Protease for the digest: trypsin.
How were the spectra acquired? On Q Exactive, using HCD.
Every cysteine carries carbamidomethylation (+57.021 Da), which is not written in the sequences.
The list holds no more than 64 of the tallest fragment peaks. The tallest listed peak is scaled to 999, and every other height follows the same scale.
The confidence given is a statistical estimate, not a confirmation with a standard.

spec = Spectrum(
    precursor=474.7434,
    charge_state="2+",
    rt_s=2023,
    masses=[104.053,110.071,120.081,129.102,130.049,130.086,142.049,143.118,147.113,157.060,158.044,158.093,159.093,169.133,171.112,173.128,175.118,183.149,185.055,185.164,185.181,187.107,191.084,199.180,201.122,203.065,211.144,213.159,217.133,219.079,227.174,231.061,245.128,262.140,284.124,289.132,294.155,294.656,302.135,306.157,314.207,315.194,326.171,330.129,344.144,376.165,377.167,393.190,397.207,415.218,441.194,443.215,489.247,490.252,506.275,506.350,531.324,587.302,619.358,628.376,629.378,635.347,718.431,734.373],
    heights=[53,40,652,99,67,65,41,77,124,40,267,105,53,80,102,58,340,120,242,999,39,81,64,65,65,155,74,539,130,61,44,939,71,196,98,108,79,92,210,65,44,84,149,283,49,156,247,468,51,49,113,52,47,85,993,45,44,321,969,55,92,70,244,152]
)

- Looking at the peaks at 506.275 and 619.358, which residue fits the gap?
  The step is 113.083; leucine or isoleucine (L/I) has residue mass 113.084 and matches it.

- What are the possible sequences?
  N(+0.98)DVLISMR - 98%

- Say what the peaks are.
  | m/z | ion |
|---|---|
| 185.164 | int VL-CO |
| 506.275 | y4 |
| 619.358 | y5 |
| 231.061 | b2 |
| 213.159 | int VL |
| 393.190 | y3 |
| 175.118 | y1 |
| 330.129 | b3 |
| 718.431 | y6 |
| 302.135 | a3 |
| 376.165 | y3-NH3 |
| 203.065 | a2 |
| 289.132 | y2-NH3 |
| 158.093 | y1-NH3 |
| 245.128 | y4-NH3 2+ |
| 199.180 | int LI-CO |
| 306.157 | y2 |
| 201.122 | int IS |
| 191.084 | int SM-CO |
| 219.079 | int SM |
| 173.128 | int IS-CO |
| 104.053 | imm(M) |
| 443.215 | b4 |
| 415.218 | a4 |
| 489.247 | y4-NH3 |
| 227.174 | int LI |
| 314.207 | int LIS |